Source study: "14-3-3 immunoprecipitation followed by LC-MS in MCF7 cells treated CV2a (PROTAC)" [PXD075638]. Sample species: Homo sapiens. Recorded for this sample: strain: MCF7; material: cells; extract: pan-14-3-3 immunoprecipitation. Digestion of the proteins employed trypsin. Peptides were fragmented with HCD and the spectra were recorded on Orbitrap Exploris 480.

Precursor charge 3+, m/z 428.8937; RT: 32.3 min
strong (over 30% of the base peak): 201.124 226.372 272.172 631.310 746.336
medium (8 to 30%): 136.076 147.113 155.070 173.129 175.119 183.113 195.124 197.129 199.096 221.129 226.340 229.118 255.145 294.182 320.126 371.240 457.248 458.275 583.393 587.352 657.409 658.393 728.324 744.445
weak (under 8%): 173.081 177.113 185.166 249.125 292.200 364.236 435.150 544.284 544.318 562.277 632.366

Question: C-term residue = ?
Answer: That is arginine (R).

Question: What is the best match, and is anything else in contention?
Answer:
1. LLHFSNDSVPR	99%

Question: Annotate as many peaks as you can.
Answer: 175.119 -> y1, 272.172 -> y2, 371.240 -> y3, 458.275 -> y4, 364.236 -> b3, 255.145 -> y2-17, 221.129 -> y4-17(2+)

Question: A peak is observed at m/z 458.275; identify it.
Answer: m/z 458.275 is labelled y4, which refers to the last 4 residues (SVPR), charge 1+.

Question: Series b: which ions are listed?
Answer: b3.